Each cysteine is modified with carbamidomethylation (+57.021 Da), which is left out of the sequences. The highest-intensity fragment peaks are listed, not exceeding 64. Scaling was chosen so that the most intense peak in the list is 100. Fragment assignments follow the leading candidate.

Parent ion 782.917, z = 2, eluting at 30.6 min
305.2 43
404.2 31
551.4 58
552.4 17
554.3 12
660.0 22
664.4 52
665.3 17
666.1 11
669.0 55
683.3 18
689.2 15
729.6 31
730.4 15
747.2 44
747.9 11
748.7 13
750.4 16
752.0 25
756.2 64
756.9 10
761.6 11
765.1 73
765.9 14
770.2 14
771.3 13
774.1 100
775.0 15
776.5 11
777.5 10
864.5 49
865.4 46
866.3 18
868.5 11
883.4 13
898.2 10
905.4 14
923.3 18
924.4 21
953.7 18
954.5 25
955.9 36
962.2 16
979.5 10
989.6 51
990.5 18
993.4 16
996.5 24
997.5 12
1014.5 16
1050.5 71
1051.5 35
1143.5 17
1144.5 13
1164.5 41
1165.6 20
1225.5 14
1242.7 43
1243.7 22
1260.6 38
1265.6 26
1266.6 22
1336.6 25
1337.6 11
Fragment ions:
305.2,y3
404.2,y4
551.4,y5
552.4,y5 isotope
554.3,b6-H2O
664.4,y6
665.3,y6 isotope
669.0,y13++
683.3,b7-H2O
770.2,b8-H2O
774.1,prec-H2O++
864.5,y8
883.4,b9-H2O
993.4,y9
996.5,b10-H2O
997.5,b10-H2O isotope
1014.5,b10
1050.5,y10
1051.5,y10 isotope
1143.5,b11-H2O
1164.5,y11
1165.6,y11 isotope
1260.6,b12
1265.6,y12
1266.6,y12 isotope
1336.6,y13
1337.6,y13 isotope
First choice: EVATNGESILFVGTK (prob. 99%)
Calculated monoisotopic mass: 1563.8144 Da | Intensity explained: 51% | From protein: Small ribosomal subunit protein uS2 (rpsB, A0AAC9QWT2) | Stretches of unproven order: E1-V2, S8-I9, G13-K15

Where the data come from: Sample source (organism): Eubacterium limosum. The sample was digested using trypsin. MS instrument: Orbitrap Fusion. Fragments were measured at unit resolution, so match them within 0.5 m/z.